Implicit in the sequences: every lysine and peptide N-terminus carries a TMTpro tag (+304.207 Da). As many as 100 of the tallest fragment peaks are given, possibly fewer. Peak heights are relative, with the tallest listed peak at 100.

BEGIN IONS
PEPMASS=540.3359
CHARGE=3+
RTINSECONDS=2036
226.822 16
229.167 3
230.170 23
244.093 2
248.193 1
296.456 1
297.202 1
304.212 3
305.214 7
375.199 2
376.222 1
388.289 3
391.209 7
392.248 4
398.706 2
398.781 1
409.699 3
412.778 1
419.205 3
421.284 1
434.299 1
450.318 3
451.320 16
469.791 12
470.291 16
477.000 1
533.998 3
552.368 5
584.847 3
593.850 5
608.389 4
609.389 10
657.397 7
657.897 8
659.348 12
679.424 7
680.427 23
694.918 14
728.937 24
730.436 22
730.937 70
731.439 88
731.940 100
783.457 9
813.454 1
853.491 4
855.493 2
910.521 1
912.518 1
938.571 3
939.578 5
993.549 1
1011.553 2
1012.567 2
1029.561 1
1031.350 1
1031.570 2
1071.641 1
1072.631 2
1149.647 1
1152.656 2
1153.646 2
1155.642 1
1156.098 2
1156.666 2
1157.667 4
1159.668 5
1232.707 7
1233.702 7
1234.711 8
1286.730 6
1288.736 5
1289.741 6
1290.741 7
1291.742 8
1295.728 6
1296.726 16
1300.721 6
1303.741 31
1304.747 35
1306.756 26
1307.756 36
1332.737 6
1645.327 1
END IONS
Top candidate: SKDAGTK, 0.90
Elemental formula: C52[13C]21H126N12[15N]6O21; Calculated monoisotopic mass: 1617.9872 Da; Mass error: -0.8 ppm; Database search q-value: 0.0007
Ions assigned: 305.214 is intact tag | 392.248 is b1 | 412.778 is b2++ | 451.320 is y1 | 470.291 is b3++ | 552.368 is y2 | 584.847 is b6++ | 609.389 is y3 | 680.427 is y4 | 939.578 is b3

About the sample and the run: Protein digestion was performed with trypsin. The measurements were made on Orbitrap Fusion Lumos.